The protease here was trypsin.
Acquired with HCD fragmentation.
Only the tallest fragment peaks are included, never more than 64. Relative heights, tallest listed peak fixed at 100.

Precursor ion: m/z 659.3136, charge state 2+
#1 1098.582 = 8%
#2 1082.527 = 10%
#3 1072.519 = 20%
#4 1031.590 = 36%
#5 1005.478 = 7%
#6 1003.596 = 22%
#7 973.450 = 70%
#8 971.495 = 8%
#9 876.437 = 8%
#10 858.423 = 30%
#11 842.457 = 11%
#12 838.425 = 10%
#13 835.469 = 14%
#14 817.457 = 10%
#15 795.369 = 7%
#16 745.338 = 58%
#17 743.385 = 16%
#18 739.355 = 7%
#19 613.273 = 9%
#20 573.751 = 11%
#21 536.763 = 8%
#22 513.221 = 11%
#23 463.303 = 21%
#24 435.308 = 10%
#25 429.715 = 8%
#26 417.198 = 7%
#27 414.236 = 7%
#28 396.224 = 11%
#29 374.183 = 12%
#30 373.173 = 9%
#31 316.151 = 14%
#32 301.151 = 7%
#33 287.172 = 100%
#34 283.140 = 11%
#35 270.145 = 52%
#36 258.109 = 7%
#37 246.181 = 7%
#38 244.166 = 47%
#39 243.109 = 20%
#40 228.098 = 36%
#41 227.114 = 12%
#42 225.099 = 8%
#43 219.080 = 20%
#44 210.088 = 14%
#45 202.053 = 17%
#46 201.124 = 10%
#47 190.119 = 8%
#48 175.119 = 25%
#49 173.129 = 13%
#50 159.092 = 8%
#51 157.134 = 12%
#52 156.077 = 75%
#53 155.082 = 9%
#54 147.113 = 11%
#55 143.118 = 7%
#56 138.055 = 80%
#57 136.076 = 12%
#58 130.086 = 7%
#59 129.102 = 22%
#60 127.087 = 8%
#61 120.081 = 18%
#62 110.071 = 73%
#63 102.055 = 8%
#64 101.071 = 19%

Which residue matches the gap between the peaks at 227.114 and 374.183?
The match is phenylalanine (F): gap 147.069, residue mass 147.068.

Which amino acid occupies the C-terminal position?
That is histidine (H).

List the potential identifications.
  AM[+15.9949]QEVLQQFAH	0.90

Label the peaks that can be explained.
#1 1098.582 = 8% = ?
#2 1082.527 = 10% = y9-NH3
#3 1072.519 = 20% = ?
#4 1031.590 = 36% = ?
#5 1005.478 = 7% = ?
#6 1003.596 = 22% = ?
#7 973.450 = 70% = ?
#8 971.495 = 8% = y8
#9 876.437 = 8% = ?
#10 858.423 = 30% = ?
#11 842.457 = 11% = y7
#12 838.425 = 10% = ?
#13 835.469 = 14% = ?
#14 817.457 = 10% = ?
#15 795.369 = 7% = ?
#16 745.338 = 58% = ?
#17 743.385 = 16% = y6
#18 739.355 = 7% = ?
#19 613.273 = 9% = y5-NH3
#20 573.751 = 11% = ?
#21 536.763 = 8% = ?
#22 513.221 = 11% = ?
#23 463.303 = 21% = ?
#24 435.308 = 10% = ?
#25 429.715 = 8% = ?
#26 417.198 = 7% = ?
#27 414.236 = 7% = ?
#28 396.224 = 11% = ?
#29 374.183 = 12% = y3
#30 373.173 = 9% = ?
#31 316.151 = 14% = ?
#32 301.151 = 7% = ?
#33 287.172 = 100% = ?
#34 283.140 = 11% = b3-CH4SO
#35 270.145 = 52% = ?
#36 258.109 = 7% = ?
#37 246.181 = 7% = ?
#38 244.166 = 47% = ?
#39 243.109 = 20% = ?
#40 228.098 = 36% = ?
#41 227.114 = 12% = y2
#42 225.099 = 8% = ?
#43 219.080 = 20% = b2
#44 210.088 = 14% = ?
#45 202.053 = 17% = ?
#46 201.124 = 10% = ?
#47 190.119 = 8% = ?
#48 175.119 = 25% = ?
#49 173.129 = 13% = ?
#50 159.092 = 8% = ?
#51 157.134 = 12% = ?
#52 156.077 = 75% = y1
#53 155.082 = 9% = b2-CH4SO
#54 147.113 = 11% = ?
#55 143.118 = 7% = ?
#56 138.055 = 80% = ?
#57 136.076 = 12% = ?
#58 130.086 = 7% = ?
#59 129.102 = 22% = ?
#60 127.087 = 8% = ?
#61 120.081 = 18% = imm(F)
#62 110.071 = 73% = imm(H)
#63 102.055 = 8% = imm(E)
#64 101.071 = 19% = imm(Q)

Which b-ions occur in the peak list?
b2.

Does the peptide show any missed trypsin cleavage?
Zero missed sites.

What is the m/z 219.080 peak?
At m/z 219.080: b2, corresponding to the first 2 residues (AM), charge 1+.

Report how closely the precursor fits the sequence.
That is an error of -4.3 ppm, since the calculated m/z is 659.3164.